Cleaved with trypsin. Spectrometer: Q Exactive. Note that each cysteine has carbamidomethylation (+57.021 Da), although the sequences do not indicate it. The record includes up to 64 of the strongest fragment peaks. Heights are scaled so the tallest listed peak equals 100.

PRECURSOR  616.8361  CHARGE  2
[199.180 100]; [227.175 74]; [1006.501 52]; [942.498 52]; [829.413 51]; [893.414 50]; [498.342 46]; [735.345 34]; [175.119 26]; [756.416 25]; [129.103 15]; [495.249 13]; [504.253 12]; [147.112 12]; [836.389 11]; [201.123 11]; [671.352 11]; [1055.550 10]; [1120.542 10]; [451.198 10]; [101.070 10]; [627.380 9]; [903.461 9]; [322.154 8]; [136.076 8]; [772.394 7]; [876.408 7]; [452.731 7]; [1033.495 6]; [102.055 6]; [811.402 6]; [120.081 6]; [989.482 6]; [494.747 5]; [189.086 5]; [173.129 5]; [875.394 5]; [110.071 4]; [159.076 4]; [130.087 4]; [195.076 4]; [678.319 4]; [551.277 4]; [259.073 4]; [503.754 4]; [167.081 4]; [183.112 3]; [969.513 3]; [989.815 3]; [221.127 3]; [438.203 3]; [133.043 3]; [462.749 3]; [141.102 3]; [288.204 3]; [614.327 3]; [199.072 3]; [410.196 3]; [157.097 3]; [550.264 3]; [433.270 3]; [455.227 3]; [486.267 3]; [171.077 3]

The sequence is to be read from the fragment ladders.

At charge 2+, a precursor m/z of 616.8361 gives a neutral mass of 1231.658 Da.

y series, reading in from the C-terminus, initial value water plus a proton (19.018):
y1 175.119: +156.101 = R
y2 322.154: +147.035 = M(+15.99)
y3 451.198: +129.044 = E
y4 550.264: +99.066 = V
y5 678.319: +128.055 = Q
y6 735.345: +57.026 = G
y7 836.389: +101.044 = T
y8 893.414: +57.025 = G
y9 1006.501: +113.087 = L/I
From the last y ion to the whole peptide (MH+): 226.16 = a mass that would fit L/I + L/I

Partial sequence: (226.16 Da)LGTGQVEM[Oxidation]R. L is written for L/I.

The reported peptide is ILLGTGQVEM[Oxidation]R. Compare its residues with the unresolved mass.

226.16 = IL (calculated 226.168)
The whole peptide comes to 1231.659 Da, against 1231.658 measured.

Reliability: very high
Fragment annotation: 199.180 (a2), 227.175 (b2), 1006.501 (y9), 942.498 (y9-CH4SO), 829.413 (y8-CH4SO), 893.414 (y8), 735.345 (y6), 175.119 (y1), 836.389 (y7), 671.352 (y6-CH4SO), 451.198 (y3), 101.070 (imm. Q), 322.154 (y2), 772.394 (y7-CH4SO), 102.055 (imm. E), 989.482 (y9-NH3), 494.747 (y9-H2O^2+), 875.394 (y8-H2O), 159.076 (int. GT), 678.319 (y5), 503.754 (y9^2+), 438.203 (y8-H2O^2+), 614.327 (y5-CH4SO), 550.264 (y4), 486.267 (y4-CH4SO)